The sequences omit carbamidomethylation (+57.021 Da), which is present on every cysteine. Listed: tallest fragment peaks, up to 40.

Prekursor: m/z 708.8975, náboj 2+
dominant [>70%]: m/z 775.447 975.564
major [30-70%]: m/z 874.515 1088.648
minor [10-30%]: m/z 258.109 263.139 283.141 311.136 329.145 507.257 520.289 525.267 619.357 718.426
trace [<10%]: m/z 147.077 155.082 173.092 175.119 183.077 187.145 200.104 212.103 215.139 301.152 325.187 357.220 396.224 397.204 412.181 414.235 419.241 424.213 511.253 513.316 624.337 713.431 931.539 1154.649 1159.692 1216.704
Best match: EAGALTVGVVTRPF (almost certain)
Mass error: +2.2 ppm
Share of listed intensity explained: 83%
Bonds covered: 11 of 13
Cleavage: one end was not made by the enzyme
Interpreted peaks: {"a2": 173.092, "b2-H2O": 183.077, "int LT-CO": 187.145, "int AGA": 200.104, "int LT": 215.139, "b3": 258.109, "y2": 263.139, "a4": 301.152, "b4-H2O": 311.136, "b4": 329.145, "y3": 419.241, "y4": 520.289, "b6-H2O": 525.267, "y5": 619.357, "b7-H2O": 624.337, "y6": 718.426, "y7": 775.447, "y8": 874.515, "y9": 975.564, "y10": 1088.648, "b12": 1154.649, "y11": 1159.692, "y12": 1216.704}

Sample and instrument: The sample was prepared from Moorella thermoacetica ATCC 39073. Protease used: trypsin. Precursors were fragmented using HCD; instrument: Orbitrap Fusion Lumos.